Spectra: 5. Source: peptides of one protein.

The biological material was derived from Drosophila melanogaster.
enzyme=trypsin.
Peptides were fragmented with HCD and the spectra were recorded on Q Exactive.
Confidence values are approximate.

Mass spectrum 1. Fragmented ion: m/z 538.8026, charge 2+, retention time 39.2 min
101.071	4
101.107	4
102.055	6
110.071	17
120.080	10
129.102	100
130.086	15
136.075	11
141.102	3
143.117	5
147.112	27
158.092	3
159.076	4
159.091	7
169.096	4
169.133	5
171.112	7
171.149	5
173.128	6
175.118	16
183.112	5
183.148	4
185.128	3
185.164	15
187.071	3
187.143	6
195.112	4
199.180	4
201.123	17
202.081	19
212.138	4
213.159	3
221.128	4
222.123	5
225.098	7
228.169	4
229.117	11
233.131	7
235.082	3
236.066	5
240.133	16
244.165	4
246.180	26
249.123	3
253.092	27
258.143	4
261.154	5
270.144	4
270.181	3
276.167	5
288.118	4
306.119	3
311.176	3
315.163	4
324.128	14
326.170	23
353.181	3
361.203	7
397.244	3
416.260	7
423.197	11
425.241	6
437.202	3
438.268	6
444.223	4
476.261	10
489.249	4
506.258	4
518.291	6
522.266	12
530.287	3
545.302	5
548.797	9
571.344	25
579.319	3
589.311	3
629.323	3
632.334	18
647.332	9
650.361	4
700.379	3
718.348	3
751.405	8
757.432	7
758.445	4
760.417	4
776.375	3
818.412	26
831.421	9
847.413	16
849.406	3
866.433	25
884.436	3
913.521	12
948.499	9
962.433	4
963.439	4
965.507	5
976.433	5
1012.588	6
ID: KTFEPLDVK, probability 99%
Peak assignments: y1 +K at 147.112, y2 +V at 246.180, y3 +D at 361.203, y5 +PL at 571.344, y6 +E at 700.379, y8 +TF at 948.499, b4 at 506.258, b7 +PLD at 831.421, y1-H2O at 129.102, y1-NH3 at 130.086, y2-H2O at 228.169, b2-H2O at 212.138, a1 at 101.107, p-NH3 2+ at 530.287, imm. E at 102.055, imm. F at 120.080

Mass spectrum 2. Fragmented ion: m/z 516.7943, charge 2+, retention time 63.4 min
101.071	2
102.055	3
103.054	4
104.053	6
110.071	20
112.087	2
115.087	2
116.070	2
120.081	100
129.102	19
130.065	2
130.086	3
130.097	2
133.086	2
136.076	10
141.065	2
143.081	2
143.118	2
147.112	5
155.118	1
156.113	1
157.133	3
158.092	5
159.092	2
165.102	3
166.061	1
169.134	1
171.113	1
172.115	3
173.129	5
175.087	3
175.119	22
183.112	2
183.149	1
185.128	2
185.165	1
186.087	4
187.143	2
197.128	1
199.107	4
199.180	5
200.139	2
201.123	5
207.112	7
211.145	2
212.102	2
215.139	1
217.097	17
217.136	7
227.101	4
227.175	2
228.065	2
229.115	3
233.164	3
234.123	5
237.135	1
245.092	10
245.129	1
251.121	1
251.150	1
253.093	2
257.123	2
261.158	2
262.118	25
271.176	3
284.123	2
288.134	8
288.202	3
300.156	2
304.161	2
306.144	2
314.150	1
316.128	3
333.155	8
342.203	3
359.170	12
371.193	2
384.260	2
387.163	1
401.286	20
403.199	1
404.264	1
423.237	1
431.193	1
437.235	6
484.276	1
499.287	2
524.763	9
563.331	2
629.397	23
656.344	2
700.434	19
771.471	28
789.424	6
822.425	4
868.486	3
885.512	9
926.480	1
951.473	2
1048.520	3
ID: FNAALDLLR, probability 99%
Peak assignments: y1 +R at 175.119, y2 +L at 288.202, y3 +L at 401.286, y5 +LD at 629.397, y6 +A at 700.434, y7 +A at 771.471, y8 +N at 885.512, b2 +FN at 262.118, b3 +A at 333.155, y1-NH3 at 158.092, y2-NH3 at 271.176, y3-NH3 at 384.260, y4-NH3 at 499.287, y8-NH3 at 868.486, b2-NH3 at 245.092, b3-NH3 at 316.128, b4-NH3 at 387.163, a2 at 234.123, internal AA-CO at 115.087, internal AA at 143.081, internal AL-CO at 157.133, internal AL at 185.128, internal NA at 186.087, internal LL-CO at 199.180, internal LL at 227.175, internal NAA at 257.123, internal ALD at 300.156, internal LDL at 342.203, internal AALD at 371.193, imm. R-NH3 at 112.087, imm. F at 120.081

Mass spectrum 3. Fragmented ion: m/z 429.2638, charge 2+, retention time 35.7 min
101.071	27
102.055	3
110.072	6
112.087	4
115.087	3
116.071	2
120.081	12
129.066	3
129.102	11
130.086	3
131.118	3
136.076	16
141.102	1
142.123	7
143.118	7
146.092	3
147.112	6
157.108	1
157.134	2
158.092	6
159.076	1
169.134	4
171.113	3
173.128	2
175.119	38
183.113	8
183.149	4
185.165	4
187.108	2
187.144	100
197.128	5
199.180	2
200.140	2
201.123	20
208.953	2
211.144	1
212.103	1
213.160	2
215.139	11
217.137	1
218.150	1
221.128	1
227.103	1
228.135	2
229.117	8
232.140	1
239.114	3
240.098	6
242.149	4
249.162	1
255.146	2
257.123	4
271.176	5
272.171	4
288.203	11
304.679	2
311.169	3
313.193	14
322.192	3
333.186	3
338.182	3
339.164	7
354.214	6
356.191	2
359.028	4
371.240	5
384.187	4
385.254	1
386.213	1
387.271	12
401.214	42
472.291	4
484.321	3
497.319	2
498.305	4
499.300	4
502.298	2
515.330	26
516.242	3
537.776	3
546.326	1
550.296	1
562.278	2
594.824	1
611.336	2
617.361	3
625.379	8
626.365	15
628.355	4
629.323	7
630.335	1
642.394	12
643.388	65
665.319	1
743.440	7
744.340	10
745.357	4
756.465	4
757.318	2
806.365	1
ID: TLQQVLR, probability 99%
Peak assignments: y1 +R at 175.119, y2 +L at 288.203, y3 +V at 387.271, y4 +Q at 515.330, y5 +Q at 643.388, y6 +L at 756.465, b2 +TL at 215.139, y1-H2O at 157.108, y1-NH3 at 158.092, y2-NH3 at 271.176, y4-H2O at 497.319, y4-NH3 at 498.305, y5-NH3 at 626.365, b2-H2O at 197.128, a2 at 187.144, internal VL-CO at 185.165, internal QV-CO at 200.140, internal VL at 213.160, internal QV at 228.135, internal LQ at 242.149, internal QQ at 257.123, internal QQV at 356.191, imm. Q at 101.071, imm. R-NH3 at 112.087

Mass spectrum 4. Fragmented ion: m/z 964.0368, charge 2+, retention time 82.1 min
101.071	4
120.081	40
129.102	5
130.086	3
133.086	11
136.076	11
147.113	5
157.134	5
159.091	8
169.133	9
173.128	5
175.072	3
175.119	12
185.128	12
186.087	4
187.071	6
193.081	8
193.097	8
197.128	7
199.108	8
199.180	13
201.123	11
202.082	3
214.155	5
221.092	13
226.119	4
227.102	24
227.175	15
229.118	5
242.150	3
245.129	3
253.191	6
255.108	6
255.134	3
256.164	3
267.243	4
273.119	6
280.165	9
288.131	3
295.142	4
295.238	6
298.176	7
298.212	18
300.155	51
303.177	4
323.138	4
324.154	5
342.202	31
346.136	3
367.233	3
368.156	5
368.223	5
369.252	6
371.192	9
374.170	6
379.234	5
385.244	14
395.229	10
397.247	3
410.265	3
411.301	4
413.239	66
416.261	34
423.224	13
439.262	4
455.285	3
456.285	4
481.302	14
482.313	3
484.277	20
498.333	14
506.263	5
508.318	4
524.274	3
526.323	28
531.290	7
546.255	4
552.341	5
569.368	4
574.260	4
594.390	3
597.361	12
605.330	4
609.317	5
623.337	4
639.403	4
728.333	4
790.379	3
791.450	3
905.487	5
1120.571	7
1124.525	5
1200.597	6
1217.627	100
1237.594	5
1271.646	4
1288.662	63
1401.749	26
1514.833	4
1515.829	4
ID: LLDALIAPSQNFIDLQR, probability 99%
Peak assignments: y1 +R at 175.119, y2 +Q at 303.177, y3 +L at 416.261, y4 +D at 531.290, y7 +NFI at 905.487, y9 +SQ at 1120.571, y10 +P at 1217.627, y10 2+ at 609.317, y11 +A at 1288.662, y12 +I at 1401.749, y13 +L at 1514.833, b2 +LL at 227.175, b3 +D at 342.202, b4 +A at 413.239, b5 +L at 526.323, b6 +I at 639.403, y10-NH3 at 1200.597, y11-NH3 at 1271.646, b4-H2O at 395.229, b5-H2O at 508.318, a2 at 199.180, a4 at 385.244, internal AL-CO at 157.134, internal AL at 185.128, internal DA at 187.071, internal LD-CO at 201.123, internal LQ-CO at 214.155, internal LD at 229.118, internal LQ at 242.150, internal ALI at 298.212, internal LDA at 300.155, internal ALIA at 369.252, internal PSQNF at 574.260, imm. Q at 101.071, imm. F at 120.081, y13 13C at 1515.829

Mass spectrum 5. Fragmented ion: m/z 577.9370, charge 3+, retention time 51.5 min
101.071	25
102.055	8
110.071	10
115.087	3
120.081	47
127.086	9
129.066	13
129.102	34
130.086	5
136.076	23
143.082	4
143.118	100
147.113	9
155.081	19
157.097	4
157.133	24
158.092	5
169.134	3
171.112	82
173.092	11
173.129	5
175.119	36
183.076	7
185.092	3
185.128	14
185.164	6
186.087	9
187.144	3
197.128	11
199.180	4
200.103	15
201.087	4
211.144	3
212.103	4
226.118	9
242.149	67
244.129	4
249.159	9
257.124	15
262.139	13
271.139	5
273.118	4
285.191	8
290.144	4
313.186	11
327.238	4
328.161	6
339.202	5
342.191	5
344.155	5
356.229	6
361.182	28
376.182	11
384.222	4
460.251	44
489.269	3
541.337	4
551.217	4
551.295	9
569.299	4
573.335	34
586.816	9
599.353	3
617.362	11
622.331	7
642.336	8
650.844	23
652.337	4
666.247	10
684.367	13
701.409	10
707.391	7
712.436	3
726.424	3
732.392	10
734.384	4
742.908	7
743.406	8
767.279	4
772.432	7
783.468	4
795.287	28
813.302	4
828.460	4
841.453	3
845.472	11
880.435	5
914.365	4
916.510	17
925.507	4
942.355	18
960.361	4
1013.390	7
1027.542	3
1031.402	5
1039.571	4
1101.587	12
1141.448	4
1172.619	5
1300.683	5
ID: EAGSSHDEFAQLVADR, probability 99%
Peak assignments: y1 +R at 175.119, y2 +D at 290.144, y3 +A at 361.182, y4 +V at 460.251, y5 +L at 573.335, y7 +AQ at 772.432, b2 +EA at 201.087, b8 at 813.302, b9 +F at 960.361, b10 +A at 1031.402, y1-NH3 at 158.092, y2-NH3 at 273.118, y3-NH3 at 344.155, y6-NH3 at 684.367, y6-H2O 2+ at 342.191, b2-H2O at 183.076, b6-H2O at 551.217, b7-H2O at 666.247, b8-H2O at 795.287, b9-H2O at 942.355, b10-H2O at 1013.390, b11-H2O at 1141.448, a1 at 102.055, a2 at 173.092, internal AQL at 313.186, imm. Q at 101.071, imm. H at 110.071, imm. F at 120.081

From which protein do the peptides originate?
Nuclear pore protein (Nup93-2, Q9VFE7).

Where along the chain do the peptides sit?
TLQQVLR (29-35), KTFEPLDVK (79-87), LLDALIAPSQNFIDLQR (138-154), EAGSSHDEFAQLVADR (324-339), FNAALDLLR (690-698).

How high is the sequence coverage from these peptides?
They account for 58 of the protein's 796 residues (7%).